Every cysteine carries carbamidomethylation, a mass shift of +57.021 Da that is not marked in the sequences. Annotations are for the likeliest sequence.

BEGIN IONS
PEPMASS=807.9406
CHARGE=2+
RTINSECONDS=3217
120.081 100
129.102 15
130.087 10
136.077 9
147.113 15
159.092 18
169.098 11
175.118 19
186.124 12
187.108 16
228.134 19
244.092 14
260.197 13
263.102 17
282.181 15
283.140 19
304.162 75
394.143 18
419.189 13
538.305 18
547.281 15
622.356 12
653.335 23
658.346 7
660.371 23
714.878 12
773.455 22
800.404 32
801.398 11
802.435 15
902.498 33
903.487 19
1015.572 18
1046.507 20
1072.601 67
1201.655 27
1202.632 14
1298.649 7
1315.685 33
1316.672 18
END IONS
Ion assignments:
- b2-H2O, 169.098
- y1, 175.118
- b2, 187.108
- internal LN, 228.134
- internal NE, 244.092
- b3-H2O, 282.181
- y2, 304.162
- y3, 419.189
- y4, 547.281
- y11++, 658.346
- y5, 660.371
- y12++, 714.878
- y6, 773.455
- y7, 902.498
- y8, 1015.572
- y9, 1072.601
- y10, 1201.655
- y11-NH3, 1298.649
- y11, 1315.685
Best hit: VSLNEGLEIIKDER
Match probability: 99%
Molecular formula: C69H119N19O25; Error: +2.6 ppm; Explained intensity: 51%; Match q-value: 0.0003; Source protein: NAD-dependent dehydratase (BKP66_08810, A0AAP7N7X7); Protein's organism: Bacillus amyloliquefaciens; Observed mass: 1613.867 Da; Residues the ladder does not order: V1-S2

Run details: The analysed material came from Bacillus amyloliquefaciens. Sample details: strain: Ba168 (CGMCC 6462); material: culture supernatant proteins; medium: inorganic nitrogen medium (glucose, ammonium sulfate); time: 72 h; extract: ammonium sulfate precipitate, tryptic digest. The digesting enzyme was trypsin. What were the spectra measured on? Q Exactive.